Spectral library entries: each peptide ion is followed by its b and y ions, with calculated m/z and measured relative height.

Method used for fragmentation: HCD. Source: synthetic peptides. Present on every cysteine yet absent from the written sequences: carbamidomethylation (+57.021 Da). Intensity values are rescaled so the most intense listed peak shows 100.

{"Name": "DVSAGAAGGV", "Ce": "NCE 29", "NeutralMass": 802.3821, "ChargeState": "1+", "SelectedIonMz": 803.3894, "peaks": [[303.1663, 25, "y4"], [374.2034, 23, "y5"], [430.1932, 22, "b5"], [431.2249, 60, "y6"], [501.2303, 100, "b6"], [502.2620, 45, "y7"], [572.2675, 98, "b7"], [589.2940, 59, "y8"], [629.2889, 50, "b8"], [686.3104, 41, "b9"]]}

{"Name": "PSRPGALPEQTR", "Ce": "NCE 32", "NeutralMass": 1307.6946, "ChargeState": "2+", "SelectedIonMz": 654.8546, "peaks": [[175.1190, 24, "y1"], [185.0921, 8, "b2"], [276.1666, 2, "y2"], [341.1932, 54, "b3"], [404.2252, 20, "y3"], [453.2456, 2, "b9++"], [484.7616, 2, "y9++"], [562.8122, 8, "y10++"], [566.3045, 2, "b6"], [606.3282, 8, "y11++"], [630.3206, 18, "y5"], [679.3886, 21, "b7"], [743.4046, 7, "y6"], [871.4632, 3, "y8"], [905.4839, 24, "b9"], [968.5160, 100, "y9"], [1033.5425, 3, "b10"], [1134.5902, 4, "b11"]]}

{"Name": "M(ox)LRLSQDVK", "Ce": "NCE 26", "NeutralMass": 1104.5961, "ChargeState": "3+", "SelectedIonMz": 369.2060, "peaks": [[147.1128, 39, "y1"], [246.1812, 100, "y2"], [361.2082, 11, "y3"], [417.2278, 5, "b3"], [423.2456, 19, "y7++"], [430.7184, 5, "b7++"], [479.7876, 21, "y8++"], [489.2667, 8, "y4"], [530.3119, 5, "b4"], [576.2988, 6, "y5"], [617.3439, 6, "b5"], [860.4294, 3, "b7"]]}

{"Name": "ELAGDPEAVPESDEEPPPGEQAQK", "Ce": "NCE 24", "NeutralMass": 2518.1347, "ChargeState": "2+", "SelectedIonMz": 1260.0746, "peaks": [[243.1339, 1, "b2"], [275.1714, 1, "y2"], [346.2085, 2, "y3"], [474.2671, 3, "y4"], [486.2195, 6, "b5"], [712.3148, 6, "b7"], [757.3839, 5, "y7"], [783.3519, 17, "b8"], [819.3681, 3, "y15++"], [854.4366, 11, "y8"], [868.9023, 1, "y16++"], [882.4203, 100, "b9"], [951.4894, 61, "y9"], [1017.4686, 34, "y19++"], [1080.5320, 3, "y10"], [1103.4928, 3, "y21++"], [1108.5157, 2, "b11"], [1139.0114, 3, "y22++"], [1195.5477, 1, "b12"], [1209.5746, 3, "y11"], [1324.6016, 2, "y12"], [1411.6335, 3, "y13"], [1568.6599, 12, "b15"], [1637.7289, 71, "y15"], [1736.7974, 5, "y16"], [1807.8345, 2, "y17"]]}

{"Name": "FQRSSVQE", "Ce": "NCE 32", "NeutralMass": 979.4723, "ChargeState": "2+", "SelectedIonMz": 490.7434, "peaks": [[148.0604, 29, "y1"], [276.1190, 8, "y2"], [303.6534, 3, "b5++"], [353.1876, 4, "b6++"], [417.2169, 5, "b7++"], [432.2354, 6, "b3"], [519.2674, 3, "b4"], [606.2994, 46, "b5"], [705.3679, 100, "b6"], [833.4265, 30, "b7"]]}

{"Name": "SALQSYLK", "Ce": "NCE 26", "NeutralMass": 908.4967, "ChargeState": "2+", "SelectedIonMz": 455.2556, "peaks": [[147.1128, 14, "y1"], [159.0764, 41, "b2"], [260.1969, 8, "y2"], [272.1605, 8, "b3"], [319.6790, 2, "y5++"], [376.2211, 27, "y6++"], [400.2191, 2, "b4"], [423.2602, 6, "y3"], [510.2922, 42, "y4"], [638.3508, 59, "y5"], [751.4349, 100, "y6"], [822.4720, 9, "y7"]]}

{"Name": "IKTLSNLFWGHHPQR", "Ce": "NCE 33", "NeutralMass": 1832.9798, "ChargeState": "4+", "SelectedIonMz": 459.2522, "peaks": [[175.1190, 16, "y1"], [200.6188, 4, "y3++"], [242.1863, 7, "b2"], [269.1483, 11, "y4++"], [303.1775, 4, "y2"], [306.4878, 2, "y7+++"], [329.2001, 2, "b6++"], [337.6777, 29, "y5++"], [343.2340, 4, "b3"], [355.5106, 3, "y8+++"], [366.1884, 37, "y6++"], [400.2303, 100, "y3"], [456.3181, 2, "b4"], [459.2281, 88, "y7++"], [460.2303, 8, "y11+++"], [532.7623, 54, "y8++"], [537.2892, 63, "y4"], [543.3501, 2, "b5"], [574.3058, 4, "y14+++"], [589.3043, 9, "y9++"], [646.3258, 3, "y10++"], [657.3930, 21, "b6"], [674.3481, 9, "y5"], [689.8418, 10, "y11++"], [731.3696, 30, "y6"], [746.3839, 3, "y12++"], [770.4771, 8, "b7"], [796.9077, 2, "y13++"], [917.4489, 7, "y7"], [1064.5173, 2, "y8"]]}

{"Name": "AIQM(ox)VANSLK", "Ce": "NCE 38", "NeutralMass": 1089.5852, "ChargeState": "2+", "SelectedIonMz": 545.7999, "peaks": [[147.1128, 42, "y1"], [185.1284, 40, "b2"], [260.1969, 19, "y2"], [313.1870, 26, "b3"], [347.2289, 34, "y3"], [389.7100, 2, "y7++"], [453.7393, 3, "y8++"], [460.2224, 10, "b4"], [461.2718, 46, "y4"], [532.3090, 100, "y5"], [559.2908, 2, "b5"], [631.3774, 85, "y6"], [778.4128, 32, "y7"], [906.4713, 17, "y8"]]}